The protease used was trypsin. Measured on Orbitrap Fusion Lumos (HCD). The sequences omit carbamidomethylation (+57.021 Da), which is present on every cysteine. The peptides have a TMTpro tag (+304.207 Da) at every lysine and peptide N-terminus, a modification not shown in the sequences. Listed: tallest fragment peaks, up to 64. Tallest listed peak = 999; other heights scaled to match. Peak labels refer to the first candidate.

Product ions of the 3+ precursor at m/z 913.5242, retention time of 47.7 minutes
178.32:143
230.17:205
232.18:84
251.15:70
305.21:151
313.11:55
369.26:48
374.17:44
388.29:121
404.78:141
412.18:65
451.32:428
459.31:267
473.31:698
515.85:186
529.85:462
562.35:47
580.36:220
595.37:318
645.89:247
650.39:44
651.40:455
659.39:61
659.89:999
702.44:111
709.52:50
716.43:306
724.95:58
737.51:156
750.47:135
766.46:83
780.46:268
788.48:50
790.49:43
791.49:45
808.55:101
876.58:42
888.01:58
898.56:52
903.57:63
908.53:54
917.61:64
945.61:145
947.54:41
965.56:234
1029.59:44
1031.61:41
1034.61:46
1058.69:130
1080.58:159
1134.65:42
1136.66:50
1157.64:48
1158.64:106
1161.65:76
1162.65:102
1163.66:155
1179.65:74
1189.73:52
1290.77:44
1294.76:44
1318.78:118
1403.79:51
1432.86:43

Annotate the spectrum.
451.32 [y1 +K], 580.36 [y2 +E], 651.40 [y3 +A], 750.47 [y4 +V], 908.53 [y6 +GT], 965.56 [y7 +G], 1080.58 [y8 +N(deam)], 1179.65 [y9 +V], 737.51 [b1 +K], 369.26 [b1++], 808.55 [b2 +A], 404.78 [b2++], 945.61 [b3 +H], 473.31 [b3++], 1058.69 [b4 +L], 529.85 [b4++], 1189.73 [b5 +M], 595.37 [b5++], 1318.78 [b6 +E], 659.89 [b6++], 716.43 [b7++ +I], 780.46 [b8++ +Q], 562.35 [y2-H2O], 947.54 [y7-H2O], 1161.65 [y9-H2O], 709.52 [a1], 917.61 [a3], 1290.77 [a6], 251.15 [internal-HL], 374.17 [internal-LME], 305.21 [tag ion], 1162.65 [y9-H2O iso1]

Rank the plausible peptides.
1) KAHLMEIQVN(deam)GGTVAEK (99%)

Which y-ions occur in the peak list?
y1, y2, y3, y4, y6, y7, y8 and y9.

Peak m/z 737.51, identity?
At m/z 737.51 the ion is b1, which denotes the first residue (K), charge 1+.

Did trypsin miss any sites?
After K1; 1 in total.

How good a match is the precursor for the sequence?
The calculated m/z equals 913.5279; accordingly, the error equals -4.0 ppm.